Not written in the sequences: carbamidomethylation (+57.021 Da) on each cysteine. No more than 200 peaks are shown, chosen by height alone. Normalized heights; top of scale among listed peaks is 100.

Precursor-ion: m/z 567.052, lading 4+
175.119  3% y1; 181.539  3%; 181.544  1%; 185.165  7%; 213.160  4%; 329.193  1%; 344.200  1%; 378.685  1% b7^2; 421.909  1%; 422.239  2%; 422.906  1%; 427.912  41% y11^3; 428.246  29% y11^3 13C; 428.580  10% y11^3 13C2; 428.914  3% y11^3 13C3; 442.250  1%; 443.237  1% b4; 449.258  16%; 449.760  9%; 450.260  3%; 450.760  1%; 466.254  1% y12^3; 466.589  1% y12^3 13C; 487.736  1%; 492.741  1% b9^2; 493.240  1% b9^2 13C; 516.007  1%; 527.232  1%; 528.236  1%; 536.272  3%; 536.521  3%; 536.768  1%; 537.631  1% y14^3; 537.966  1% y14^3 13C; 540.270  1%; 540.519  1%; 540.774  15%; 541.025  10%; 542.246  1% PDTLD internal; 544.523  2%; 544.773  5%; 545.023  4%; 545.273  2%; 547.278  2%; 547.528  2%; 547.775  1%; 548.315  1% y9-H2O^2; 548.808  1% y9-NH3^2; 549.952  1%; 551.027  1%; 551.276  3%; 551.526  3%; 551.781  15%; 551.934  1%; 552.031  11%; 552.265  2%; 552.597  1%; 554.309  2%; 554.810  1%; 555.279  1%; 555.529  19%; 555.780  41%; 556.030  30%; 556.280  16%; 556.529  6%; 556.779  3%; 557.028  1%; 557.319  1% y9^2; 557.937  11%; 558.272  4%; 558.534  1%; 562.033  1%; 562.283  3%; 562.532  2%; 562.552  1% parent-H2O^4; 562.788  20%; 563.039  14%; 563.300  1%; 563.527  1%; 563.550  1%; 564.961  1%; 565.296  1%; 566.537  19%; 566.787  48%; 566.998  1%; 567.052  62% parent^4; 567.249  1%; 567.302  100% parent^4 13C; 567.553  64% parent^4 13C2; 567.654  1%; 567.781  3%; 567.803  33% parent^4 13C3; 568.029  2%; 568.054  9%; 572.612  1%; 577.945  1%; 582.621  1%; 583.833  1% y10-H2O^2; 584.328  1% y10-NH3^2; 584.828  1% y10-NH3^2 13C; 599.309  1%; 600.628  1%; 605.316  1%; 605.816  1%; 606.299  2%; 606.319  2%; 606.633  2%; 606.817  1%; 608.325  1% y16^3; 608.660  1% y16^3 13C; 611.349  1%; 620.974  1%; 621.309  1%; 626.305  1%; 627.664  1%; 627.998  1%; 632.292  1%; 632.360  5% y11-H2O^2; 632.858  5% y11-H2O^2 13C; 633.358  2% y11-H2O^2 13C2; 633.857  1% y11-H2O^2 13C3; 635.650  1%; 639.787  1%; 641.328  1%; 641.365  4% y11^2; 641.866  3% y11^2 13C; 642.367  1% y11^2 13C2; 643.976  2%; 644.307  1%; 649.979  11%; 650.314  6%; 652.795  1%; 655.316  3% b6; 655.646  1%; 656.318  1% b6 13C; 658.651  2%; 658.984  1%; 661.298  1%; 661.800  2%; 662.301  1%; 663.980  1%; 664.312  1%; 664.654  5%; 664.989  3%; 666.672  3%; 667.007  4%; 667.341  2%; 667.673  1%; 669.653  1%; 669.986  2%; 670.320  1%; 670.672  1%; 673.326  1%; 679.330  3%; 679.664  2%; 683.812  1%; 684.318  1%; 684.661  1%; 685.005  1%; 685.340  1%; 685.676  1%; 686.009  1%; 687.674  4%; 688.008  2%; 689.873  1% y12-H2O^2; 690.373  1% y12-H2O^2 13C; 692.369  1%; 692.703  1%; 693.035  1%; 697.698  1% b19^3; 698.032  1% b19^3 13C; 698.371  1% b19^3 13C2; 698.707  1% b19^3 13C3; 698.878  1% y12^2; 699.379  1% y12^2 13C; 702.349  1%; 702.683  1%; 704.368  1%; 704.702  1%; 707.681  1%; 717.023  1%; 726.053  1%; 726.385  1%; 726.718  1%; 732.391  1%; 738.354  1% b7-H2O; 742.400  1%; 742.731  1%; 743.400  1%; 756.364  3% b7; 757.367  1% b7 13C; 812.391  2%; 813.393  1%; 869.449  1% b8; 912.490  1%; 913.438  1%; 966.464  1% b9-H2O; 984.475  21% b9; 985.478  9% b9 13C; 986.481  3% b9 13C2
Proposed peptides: {"ATNRPDTLDPALMRPGRLDR": "70%", "none of these": "30%"}
Measured neutral mass: 2264.179 Da

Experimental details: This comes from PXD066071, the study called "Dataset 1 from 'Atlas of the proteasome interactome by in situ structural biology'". This one is from Homo sapiens. Conditions of this sample: treatment: in situ SDA crosslinking with UV; fraction: SEC fraction 7. Protein cleavage by trypsin. Source instrument: Orbitrap Eclipse.